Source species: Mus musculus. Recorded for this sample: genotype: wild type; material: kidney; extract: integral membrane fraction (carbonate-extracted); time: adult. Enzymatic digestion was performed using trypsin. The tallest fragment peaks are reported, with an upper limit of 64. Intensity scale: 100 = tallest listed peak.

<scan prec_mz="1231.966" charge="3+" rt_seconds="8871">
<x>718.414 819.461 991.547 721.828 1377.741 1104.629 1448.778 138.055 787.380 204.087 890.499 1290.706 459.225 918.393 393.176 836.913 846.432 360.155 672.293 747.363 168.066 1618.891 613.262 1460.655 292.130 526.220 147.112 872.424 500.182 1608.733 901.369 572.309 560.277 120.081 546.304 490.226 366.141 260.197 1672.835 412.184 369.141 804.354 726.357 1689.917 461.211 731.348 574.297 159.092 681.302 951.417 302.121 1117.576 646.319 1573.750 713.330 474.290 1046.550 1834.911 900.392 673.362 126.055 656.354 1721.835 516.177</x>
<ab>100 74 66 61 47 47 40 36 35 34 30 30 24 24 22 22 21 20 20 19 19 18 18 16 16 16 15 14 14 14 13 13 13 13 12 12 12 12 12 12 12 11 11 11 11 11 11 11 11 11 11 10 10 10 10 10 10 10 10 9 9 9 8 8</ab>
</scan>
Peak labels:
147.112 → y1
260.197 → y2
474.290 → y4
718.414 → y6
819.461 → y7
890.499 → y8
991.547 → y9
1104.629 → y10
1290.706 → y11
1377.741 → y12
1448.778 → y13
1618.891 → y15
1689.917 → y16
292.130 → b2
393.176 → b3
490.226 → b4
804.354 → b7
918.393 → b8
1460.655 → b14
1573.750 → b15
1672.835 → b16
900.392 → b8-H2O
901.369 → b8-NH3
360.155 → int. PFD
412.184 → int. PEGQ
459.225 → int. PFDV
572.309 → int. PFDVI
120.081 → immonium F
159.092 → immonium W
Top candidate: QYTPEGQNPSSATVLVAGGFAGIASWITATPFDVIK
Match probability: 99%
Mods: none | Formula: C169H257N41O52 | Monoisotopic mass: 3692.8726 Da | Matched intensity: 57% | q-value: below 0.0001 | Organism: Mus musculus | Observed mass: 3692.876 Da | Order taken from the database: Q1-Y2, E5-Q7, P9-V14, A17-F20, G22-I23, P31-F32, D33-V34